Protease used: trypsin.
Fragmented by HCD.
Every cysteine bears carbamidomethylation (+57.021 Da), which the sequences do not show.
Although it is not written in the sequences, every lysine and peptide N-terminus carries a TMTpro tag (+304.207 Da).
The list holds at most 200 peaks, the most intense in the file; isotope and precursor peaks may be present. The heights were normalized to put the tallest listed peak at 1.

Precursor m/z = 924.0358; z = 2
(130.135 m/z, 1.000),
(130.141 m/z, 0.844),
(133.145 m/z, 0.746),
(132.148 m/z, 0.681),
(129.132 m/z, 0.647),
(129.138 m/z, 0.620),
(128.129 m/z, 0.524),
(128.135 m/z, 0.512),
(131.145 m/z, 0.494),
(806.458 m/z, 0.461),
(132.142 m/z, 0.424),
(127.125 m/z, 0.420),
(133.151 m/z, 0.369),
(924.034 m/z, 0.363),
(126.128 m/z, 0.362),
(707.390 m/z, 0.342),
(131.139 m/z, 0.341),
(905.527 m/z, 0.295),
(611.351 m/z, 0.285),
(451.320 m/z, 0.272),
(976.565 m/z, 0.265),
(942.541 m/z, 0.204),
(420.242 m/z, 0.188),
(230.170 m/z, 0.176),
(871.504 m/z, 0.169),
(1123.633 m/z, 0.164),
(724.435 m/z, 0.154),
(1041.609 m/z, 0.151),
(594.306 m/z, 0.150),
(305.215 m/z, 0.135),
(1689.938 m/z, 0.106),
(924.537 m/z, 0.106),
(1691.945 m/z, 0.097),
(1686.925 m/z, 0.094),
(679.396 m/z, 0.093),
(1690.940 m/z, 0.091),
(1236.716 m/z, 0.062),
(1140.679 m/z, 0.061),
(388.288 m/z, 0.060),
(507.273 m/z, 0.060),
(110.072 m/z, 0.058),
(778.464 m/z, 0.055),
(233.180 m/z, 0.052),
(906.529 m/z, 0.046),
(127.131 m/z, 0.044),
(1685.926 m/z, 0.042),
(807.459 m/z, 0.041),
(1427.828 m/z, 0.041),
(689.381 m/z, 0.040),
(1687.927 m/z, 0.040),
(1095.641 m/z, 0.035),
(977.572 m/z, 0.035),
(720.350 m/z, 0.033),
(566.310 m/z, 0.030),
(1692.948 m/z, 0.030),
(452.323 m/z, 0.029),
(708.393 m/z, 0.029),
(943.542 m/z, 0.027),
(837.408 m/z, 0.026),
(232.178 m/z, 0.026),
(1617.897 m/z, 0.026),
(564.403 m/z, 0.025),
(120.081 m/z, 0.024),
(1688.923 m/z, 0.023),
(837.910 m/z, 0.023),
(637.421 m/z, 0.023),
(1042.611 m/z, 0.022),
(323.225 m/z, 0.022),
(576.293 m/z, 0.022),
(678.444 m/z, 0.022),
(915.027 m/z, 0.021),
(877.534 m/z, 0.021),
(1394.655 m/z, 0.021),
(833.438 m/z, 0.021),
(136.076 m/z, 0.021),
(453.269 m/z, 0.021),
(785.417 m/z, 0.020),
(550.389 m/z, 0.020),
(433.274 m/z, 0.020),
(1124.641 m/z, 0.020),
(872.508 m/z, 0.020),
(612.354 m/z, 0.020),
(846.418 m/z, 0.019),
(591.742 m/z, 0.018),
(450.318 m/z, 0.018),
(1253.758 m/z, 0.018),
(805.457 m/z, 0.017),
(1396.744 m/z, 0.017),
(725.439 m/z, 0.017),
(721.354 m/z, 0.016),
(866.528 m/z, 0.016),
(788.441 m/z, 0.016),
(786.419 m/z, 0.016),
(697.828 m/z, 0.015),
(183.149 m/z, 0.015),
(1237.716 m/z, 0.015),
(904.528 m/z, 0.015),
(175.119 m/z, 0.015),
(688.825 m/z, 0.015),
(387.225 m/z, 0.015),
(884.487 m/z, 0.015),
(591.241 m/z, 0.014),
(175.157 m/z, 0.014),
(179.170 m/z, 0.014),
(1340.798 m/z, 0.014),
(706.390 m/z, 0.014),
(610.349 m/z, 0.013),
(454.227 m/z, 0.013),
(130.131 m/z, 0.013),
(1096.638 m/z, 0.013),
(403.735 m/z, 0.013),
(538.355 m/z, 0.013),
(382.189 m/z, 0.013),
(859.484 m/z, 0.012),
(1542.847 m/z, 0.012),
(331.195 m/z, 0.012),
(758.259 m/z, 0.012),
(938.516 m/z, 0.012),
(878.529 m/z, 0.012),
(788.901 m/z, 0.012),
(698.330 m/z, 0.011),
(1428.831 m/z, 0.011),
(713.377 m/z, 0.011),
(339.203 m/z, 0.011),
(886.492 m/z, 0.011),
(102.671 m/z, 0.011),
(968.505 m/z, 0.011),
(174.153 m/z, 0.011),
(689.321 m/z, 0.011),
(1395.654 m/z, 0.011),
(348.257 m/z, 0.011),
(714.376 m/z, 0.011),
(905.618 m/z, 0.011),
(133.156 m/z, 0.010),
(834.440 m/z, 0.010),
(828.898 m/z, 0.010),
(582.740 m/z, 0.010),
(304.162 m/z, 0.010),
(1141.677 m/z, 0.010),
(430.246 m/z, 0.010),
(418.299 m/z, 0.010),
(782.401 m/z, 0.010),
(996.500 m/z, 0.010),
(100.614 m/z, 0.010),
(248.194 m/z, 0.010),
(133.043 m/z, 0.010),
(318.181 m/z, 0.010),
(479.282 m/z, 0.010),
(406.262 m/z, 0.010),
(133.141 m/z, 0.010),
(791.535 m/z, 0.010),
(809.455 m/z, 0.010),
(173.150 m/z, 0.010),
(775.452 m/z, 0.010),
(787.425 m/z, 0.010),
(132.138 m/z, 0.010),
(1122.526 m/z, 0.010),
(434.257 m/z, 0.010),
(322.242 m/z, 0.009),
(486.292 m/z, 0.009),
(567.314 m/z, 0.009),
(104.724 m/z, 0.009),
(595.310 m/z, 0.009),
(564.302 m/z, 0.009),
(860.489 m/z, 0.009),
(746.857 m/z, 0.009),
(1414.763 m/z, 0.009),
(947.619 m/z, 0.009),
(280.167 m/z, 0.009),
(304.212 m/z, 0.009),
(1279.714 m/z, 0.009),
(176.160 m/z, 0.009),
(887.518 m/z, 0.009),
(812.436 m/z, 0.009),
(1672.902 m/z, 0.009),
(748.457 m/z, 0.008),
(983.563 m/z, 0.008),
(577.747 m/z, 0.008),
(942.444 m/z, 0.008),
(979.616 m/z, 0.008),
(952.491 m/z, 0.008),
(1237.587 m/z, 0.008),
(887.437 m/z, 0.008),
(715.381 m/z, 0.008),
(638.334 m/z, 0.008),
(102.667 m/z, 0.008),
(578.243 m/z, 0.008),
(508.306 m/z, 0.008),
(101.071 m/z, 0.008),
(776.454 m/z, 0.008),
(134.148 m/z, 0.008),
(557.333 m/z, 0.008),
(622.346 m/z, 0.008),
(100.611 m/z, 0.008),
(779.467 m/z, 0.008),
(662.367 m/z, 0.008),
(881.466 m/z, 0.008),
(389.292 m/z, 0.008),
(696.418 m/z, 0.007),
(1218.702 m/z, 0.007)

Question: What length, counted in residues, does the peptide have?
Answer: A total of 11 residues.

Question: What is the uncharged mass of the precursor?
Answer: That works out to 1846.057 Da: (m/z − 1.00728) × 2.

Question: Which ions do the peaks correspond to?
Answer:
immonium F: 120.081
reporter ion: 126.128
reporter ion: 127.125
reporter ion: 127.131
reporter ion: 128.129
reporter ion: 128.135
reporter ion: 129.132
reporter ion: 129.138
reporter ion: 130.131
reporter ion: 130.135
reporter ion: 130.141
reporter ion: 131.139
reporter ion: 131.145
reporter ion: 132.138
reporter ion: 132.142
reporter ion: 132.148
immonium C(cam): 133.043
reporter ion: 133.141
reporter ion: 133.145
reporter ion: 133.151
reporter ion: 133.156
reporter ion: 134.148
intact tag: 305.215
internal VAF: 318.181
internal SSLV: 387.225
b1: 420.242
y1: 451.320
y1 M+1: 452.323
a2: 479.282
b2: 507.273
a3: 566.310
a3 M+1: 567.314
b3-H2O: 576.293
b3: 594.306
b3 M+1: 595.310
y2: 611.351
y2 M+1: 612.354
a4: 679.396
b4-H2O: 689.381
b4: 707.390
b4 M+1: 708.393
y3: 724.435
y3 M+1: 725.439
a5: 778.464
a5 M+1: 779.467
b5-H2O: 788.441
b5: 806.458
b5 M+1: 807.459
y4: 871.504
y4 M+1: 872.508
a6: 877.534
a6 M+1: 878.529
b6-H2O: 887.518
b6: 905.527
b6 M+1: 906.529
precursor-H2O^2: 915.027
precursor^2: 924.034
precursor^2 M+1: 924.537
y5: 942.541
y5 M+1: 943.542
b7: 976.565
b7 M+1: 977.572
y6: 1041.609
y6 M+1: 1042.611
a8: 1095.641
a8 M+1: 1096.638
b8: 1123.633
b8 M+1: 1124.641
y7: 1140.679
y7 M+1: 1141.677
b9-H2O: 1218.702
b9: 1236.716
b9 M+1: 1237.716
y8: 1253.758
y9: 1340.798
b10: 1396.744
y10: 1427.828
y10 M+1: 1428.831

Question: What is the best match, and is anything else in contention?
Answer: DSSLVVAFICK
Confidence in the match: firm
Other candidates: none

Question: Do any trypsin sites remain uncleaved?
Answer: None were missed.

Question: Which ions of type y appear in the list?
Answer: y1, y2, y3, y4, y5, y6, y7, y8, y9 and y10.

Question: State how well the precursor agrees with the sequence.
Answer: Compared with the calculated m/z (924.0333), the error amounts to +2.8 ppm.